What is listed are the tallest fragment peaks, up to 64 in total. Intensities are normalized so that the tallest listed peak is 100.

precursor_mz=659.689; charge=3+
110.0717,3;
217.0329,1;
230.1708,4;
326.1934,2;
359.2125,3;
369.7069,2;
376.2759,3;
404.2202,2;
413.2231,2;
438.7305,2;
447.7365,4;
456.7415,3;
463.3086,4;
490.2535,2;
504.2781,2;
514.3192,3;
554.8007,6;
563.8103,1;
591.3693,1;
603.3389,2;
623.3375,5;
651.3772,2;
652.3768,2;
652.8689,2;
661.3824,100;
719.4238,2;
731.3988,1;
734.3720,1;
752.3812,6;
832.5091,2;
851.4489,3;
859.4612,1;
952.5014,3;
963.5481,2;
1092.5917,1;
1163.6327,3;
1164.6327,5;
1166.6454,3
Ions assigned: y1 (376.2759), y2 (463.3086), y3 (623.3375), y4 (752.3812), y5 (851.4489), y6 (952.5014), b4 (514.3192), b5 (651.3772), b5^2 (326.1934), b6^2 (369.7069), b7^2 (413.2231), b8^2 (456.7415), b10^2 (563.8103), y4-H2O (734.3720), b7-H2O^2 (404.2202), b8-H2O^2 (447.7365), b9-H2O^2 (504.2781), b10-H2O^2 (554.8007), immonium H (110.0717), cleaved tag (230.1708)
First choice: [TMT6plex]-GGGLHSSSLTVEC[Carbamidomethyl]SK[TMT6plex], 99%
PTMs: a TMT 6/10/11-plex tag on the N-terminus, carbamidomethylation on C13 and a TMT 6/10/11-plex tag on K15
Formula: C77[13C]8H143N21[15N]2O28S
Calculated mass: 1976.0403 Da
Bonds covered: 11 of 14
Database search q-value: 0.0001
Measured neutral mass: 1976.045 Da
Order taken from the database: G1-L4

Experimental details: Organism: Rattus norvegicus. The proteins were cleaved with trypsin. Fragmentation was carried out by HCD, with Q Exactive HF as the instrument.